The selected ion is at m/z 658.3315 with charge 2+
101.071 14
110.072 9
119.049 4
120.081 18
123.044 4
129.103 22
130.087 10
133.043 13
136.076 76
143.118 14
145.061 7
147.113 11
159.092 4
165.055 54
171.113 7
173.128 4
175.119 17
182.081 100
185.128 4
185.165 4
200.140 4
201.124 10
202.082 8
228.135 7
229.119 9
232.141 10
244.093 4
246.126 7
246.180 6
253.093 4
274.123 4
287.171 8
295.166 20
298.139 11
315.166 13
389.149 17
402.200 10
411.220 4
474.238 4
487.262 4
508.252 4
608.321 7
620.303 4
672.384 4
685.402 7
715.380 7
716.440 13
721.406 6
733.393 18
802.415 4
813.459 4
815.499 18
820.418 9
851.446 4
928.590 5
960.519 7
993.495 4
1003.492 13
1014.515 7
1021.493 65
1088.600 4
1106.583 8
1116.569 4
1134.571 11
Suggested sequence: KADFGTLSSGGLY (very strong, 98%)
Modified residues: none; Monoisotopic mass: 1314.6456 Da; Precursor error: +2.2 ppm; Cleavages seen: 7 of 12; Source protein: Penicillin-binding protein 1A (Pden_1816, A1B319); Position in protein: 833-845; Precursor neutral mass: 1314.648 Da
Identified fragments:
120.08: F immonium
136.08: Y immonium
143.12: internal GL-CO
145.06: internal SG
171.11: internal GL
173.13: internal LS-CO
182.08: y1
200.14: b2
201.12: internal LS
202.08: internal SGG
228.14: internal GGL
287.17: a3
295.17: y2
298.14: b3-NH3
315.17: b3
402.20: b8-NH3(2+)
620.30: b6
715.38: b7-H2O
733.39: b7
802.42: b8-H2O
820.42: b8
993.50: a11
1003.49: b11-H2O
1021.49: b11
1106.58: a12
1116.57: b12-H2O
1134.57: b12
Apparently also in the isolation window: AGDIFQVVPSQR [z=2] - y1 175.12, b3 244.09, y4 487.26, y6 685.40, y7 813.46, y8 960.52

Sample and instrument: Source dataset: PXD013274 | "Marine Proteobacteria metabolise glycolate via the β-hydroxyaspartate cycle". The specimen is from Paracoccus denitrificans PD1222. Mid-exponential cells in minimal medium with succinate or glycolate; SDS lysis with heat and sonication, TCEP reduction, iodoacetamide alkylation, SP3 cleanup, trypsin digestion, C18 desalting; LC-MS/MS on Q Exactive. Sample conditions: strain: PD1222; material: cells; time: mid-exponential phase; extract: SDS lysate, tryptic peptides (SP3). Proteins were proteolysed with trypsin. These spectra were measured on Q Exactive.